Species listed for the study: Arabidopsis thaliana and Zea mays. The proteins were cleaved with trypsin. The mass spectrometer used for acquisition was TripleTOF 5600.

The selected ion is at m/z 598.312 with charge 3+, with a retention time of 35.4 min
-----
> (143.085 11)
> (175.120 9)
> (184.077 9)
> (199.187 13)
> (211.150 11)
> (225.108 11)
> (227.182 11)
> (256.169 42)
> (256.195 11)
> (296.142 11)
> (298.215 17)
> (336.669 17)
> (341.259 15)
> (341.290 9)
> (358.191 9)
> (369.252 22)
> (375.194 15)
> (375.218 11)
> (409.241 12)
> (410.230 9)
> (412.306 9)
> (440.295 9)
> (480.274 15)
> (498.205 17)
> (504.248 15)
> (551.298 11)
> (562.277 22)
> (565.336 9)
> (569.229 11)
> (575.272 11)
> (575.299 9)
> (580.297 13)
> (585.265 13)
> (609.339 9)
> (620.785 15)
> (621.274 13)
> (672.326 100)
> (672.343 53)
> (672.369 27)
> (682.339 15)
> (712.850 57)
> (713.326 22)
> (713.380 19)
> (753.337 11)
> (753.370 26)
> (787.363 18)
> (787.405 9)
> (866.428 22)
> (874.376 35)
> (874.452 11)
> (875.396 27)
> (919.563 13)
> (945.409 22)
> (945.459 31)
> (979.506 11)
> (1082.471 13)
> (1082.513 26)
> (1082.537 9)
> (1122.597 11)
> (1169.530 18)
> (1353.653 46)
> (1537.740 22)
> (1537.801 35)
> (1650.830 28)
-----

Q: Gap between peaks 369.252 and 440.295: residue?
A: The gap is 71.043, which matches alanine (A), residue mass 71.037.

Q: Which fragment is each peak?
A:
mz,ion
175.12,y1 +R
375.19,y3 +AE
504.25,y4 +E
575.27,y5 +A
672.33,y6 +P
336.67,y6²⁺
787.36,y7 +D
874.38,y8 +S
945.41,y9 +A
1082.47,y10 +H
1169.53,y11 +S
585.27,y11²⁺
620.79,y12²⁺ +A
1353.65,y13 +L
712.85,y14²⁺ +A
1537.74,y15 +L
1650.83,y16 +L
143.09,b2 +AA
256.17,b3 +L
369.25,b4 +L
440.30,b5 +A
919.56,b10
341.26,a4
296.14,int(ASH)
298.22,int(ALL)

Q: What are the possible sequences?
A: AALLALASHASDPAEAER
Estimated probability: 99%

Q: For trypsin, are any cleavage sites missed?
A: None were missed.

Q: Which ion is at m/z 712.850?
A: You are looking at y14²⁺ at m/z 712.850, which corresponds to the last 14 residues (ALASHASDPAEAER), charge 2+.